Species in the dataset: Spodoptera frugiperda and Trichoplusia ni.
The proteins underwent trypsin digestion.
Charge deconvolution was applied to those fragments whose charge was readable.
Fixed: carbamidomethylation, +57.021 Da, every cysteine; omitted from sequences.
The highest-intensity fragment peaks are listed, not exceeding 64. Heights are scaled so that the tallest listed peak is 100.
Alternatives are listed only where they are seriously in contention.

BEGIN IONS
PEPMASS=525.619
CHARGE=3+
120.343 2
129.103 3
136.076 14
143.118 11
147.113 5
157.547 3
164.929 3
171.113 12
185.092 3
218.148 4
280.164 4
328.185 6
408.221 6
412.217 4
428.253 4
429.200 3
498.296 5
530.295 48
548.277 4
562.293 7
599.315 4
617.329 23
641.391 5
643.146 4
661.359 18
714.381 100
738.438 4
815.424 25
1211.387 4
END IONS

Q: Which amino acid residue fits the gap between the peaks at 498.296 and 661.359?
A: Subtraction gives 163.063, which matches the residue mass of tyrosine (Y) (163.063).

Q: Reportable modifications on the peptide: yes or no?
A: Negative.

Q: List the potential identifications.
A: {"VAVLDYVTPSPQGTK": "99%"}

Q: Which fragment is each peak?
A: y1-H2O 129.103, immonium Y 136.076, a2 143.118, y1 147.113, b2 171.113, internal-PS 185.092, internal-VLD 328.185, y8^2 408.221, b5 498.296, y5 530.295, y6-H2O 599.315, y6 617.329, b6 661.359, y7 714.381, y8 815.424

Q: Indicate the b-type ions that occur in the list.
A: b2, b5 and b6.

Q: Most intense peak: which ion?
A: The ion at m/z 714.381 is y7, corresponding to the last 7 residues (PSPQGTK), charge 1+.

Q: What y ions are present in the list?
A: y1, y5, y6, y7 and y8.